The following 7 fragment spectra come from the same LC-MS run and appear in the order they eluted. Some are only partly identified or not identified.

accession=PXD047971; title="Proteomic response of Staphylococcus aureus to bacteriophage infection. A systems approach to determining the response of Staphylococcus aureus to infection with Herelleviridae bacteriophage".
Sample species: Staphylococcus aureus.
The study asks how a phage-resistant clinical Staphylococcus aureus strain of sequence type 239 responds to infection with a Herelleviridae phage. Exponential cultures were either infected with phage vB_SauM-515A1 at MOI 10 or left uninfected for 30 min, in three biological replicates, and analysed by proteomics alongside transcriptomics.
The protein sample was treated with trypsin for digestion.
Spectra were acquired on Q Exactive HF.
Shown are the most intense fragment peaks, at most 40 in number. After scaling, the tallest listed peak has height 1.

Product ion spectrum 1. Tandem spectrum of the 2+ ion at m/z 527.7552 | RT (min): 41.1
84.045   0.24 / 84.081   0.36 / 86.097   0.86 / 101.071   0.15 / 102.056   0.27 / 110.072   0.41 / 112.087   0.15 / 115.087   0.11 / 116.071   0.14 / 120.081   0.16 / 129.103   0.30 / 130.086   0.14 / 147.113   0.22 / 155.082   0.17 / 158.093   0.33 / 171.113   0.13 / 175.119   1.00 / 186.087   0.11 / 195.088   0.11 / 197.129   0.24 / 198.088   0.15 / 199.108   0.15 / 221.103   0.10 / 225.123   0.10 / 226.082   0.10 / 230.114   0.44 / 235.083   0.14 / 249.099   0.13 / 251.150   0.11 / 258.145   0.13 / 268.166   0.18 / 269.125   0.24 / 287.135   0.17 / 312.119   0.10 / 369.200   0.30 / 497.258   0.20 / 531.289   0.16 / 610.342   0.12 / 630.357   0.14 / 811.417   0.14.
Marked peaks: 175.119: y1, 369.200: y3, 497.258: y4, 610.342: y5, 811.417: y7, 158.093: y1-NH3, 226.082: b2-H2O, 101.071: a1, 186.087: int QG, 195.088: int GH, 84.045: Q-NH3 immonium, 86.097: L/I immonium, 110.072: H immonium, 112.087: R-NH3 immonium
Shortlist:
- QDSNLQGHR: 99%
Error: +0.6 ppm

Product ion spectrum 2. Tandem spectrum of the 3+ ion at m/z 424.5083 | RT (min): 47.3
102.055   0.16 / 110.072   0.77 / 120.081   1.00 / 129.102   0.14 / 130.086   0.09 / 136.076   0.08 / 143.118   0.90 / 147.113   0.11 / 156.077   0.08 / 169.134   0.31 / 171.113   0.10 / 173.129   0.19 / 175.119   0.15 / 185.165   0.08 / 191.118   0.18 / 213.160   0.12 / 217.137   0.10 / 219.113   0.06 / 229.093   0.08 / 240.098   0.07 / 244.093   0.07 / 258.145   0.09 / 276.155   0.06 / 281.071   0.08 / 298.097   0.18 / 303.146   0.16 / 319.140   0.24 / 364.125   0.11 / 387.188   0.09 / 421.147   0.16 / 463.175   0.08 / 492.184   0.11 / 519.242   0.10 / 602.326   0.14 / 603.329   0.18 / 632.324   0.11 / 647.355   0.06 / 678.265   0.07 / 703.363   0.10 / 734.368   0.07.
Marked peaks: 303.146: y2, 463.175: y3, 364.125: b3-H2O, 421.147: b4-H2O, 492.184: b5-H2O, 102.055: a1, 110.072: H immonium, 120.081: F immonium
Shortlist:
- EDHGAEAVC[+57.0215]HF: 60%

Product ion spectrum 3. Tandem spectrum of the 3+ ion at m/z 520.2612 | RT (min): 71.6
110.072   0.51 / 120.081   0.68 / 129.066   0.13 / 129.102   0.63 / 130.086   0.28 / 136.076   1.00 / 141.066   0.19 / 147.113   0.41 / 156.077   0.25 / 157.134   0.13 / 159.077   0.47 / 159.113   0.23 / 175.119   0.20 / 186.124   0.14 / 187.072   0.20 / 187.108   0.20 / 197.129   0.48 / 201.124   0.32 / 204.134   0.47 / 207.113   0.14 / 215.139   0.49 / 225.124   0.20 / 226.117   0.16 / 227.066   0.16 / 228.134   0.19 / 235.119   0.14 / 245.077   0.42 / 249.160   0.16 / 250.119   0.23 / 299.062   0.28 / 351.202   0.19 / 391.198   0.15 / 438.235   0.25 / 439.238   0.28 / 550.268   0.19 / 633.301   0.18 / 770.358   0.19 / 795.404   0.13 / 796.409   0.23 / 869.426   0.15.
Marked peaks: 147.113: y1, 633.301: y5, 770.358: y6, 869.426: y7, 187.072: b2, 129.102: y1-H2O, 130.086: y1-NH3, 159.077: a2, 391.198: int LNY, 110.072: H immonium, 120.081: F immonium, 136.076: Y immonium
Shortlist:
- DALNYIVHHDSFK: 90%
Error: +2.7 ppm

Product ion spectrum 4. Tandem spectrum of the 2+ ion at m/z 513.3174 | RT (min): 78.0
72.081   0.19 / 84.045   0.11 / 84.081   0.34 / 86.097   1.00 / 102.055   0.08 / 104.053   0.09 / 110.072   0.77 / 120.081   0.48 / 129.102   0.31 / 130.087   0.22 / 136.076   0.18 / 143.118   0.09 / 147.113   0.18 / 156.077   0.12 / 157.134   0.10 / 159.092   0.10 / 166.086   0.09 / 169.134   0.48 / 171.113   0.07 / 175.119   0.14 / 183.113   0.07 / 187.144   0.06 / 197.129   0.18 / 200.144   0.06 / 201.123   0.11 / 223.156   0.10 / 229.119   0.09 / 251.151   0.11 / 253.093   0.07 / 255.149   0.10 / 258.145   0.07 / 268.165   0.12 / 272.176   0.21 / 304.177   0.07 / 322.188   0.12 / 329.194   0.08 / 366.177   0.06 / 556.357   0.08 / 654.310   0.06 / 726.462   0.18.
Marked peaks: 175.119: y1, 329.194: y3, 556.357: y5, 726.462: y7, 272.176: a2, 72.081: V immonium, 84.081: K-NH3 immonium, 86.097: L/I immonium, 159.092: W immonium
Shortlist:
- WIAVVKPGR: 50%

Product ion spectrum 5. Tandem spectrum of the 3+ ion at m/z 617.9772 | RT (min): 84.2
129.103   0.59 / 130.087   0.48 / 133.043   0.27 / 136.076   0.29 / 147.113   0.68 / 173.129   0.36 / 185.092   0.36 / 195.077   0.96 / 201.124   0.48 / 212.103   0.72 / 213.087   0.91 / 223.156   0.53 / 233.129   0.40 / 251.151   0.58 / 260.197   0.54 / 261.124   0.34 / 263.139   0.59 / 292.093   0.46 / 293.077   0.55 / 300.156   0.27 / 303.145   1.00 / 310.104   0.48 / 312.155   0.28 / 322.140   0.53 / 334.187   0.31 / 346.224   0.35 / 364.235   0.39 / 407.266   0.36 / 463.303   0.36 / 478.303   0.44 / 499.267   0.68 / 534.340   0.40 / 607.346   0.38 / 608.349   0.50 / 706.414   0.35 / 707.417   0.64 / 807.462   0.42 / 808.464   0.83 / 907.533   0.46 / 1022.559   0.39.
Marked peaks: 303.145: y2, 499.267: y4, 251.151: b2, 364.235: b3, 463.303: b4, 534.340: b5, 346.224: b3-H2O, 223.156: a2, 334.187: int PVH, 133.043: C(cam) immonium, 136.076: Y immonium
Shortlist:
- HIIVAC[+57.0215]EGNPYVPVHF: 90%
Error: -2.2 ppm

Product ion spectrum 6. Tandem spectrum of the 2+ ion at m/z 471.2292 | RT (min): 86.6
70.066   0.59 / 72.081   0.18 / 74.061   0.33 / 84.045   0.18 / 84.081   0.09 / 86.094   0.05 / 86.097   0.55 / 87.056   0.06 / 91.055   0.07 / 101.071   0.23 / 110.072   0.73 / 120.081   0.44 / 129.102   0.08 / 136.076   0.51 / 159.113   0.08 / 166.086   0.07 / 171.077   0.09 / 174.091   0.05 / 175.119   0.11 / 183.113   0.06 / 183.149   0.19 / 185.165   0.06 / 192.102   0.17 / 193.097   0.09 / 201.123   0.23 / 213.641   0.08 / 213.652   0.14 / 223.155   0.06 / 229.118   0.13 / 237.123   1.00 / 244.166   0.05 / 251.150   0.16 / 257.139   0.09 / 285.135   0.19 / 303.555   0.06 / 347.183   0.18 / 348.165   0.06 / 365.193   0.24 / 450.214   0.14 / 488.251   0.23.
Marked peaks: none made
Shortlist: unidentified

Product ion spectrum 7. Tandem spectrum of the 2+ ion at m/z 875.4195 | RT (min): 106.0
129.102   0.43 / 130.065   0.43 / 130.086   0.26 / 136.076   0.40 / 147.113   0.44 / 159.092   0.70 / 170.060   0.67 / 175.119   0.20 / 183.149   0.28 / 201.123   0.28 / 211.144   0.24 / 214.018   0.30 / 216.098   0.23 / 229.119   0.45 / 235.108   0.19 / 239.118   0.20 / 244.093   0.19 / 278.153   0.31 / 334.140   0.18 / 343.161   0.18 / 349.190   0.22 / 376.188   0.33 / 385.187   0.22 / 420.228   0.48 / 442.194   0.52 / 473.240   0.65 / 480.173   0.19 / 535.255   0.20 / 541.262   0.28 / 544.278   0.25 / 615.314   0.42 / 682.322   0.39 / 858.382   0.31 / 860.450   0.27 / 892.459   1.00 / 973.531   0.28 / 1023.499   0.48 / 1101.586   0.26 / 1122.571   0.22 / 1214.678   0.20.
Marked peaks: 147.113: y1, 278.153: y2, 349.190: y3, 420.228: y4, 535.255: y5, 682.322: y6, 892.459: y8, 1023.499: y9, 1122.571: y10, 385.187: b3, 858.382: b7, 129.102: y1-H2O, 130.086: y1-NH3, 334.140: int FDA, 343.161: int NEV, 376.188: int IFD, 442.194: int PTNE, 473.240: int PIFD, 541.262: int PTNEV, 544.278: int PIFDA, 615.314: int PIFDAA, 159.092: W immonium
Shortlist:
- WPTNEVMPIFDAAMK: 99%
Error: -1.2 ppm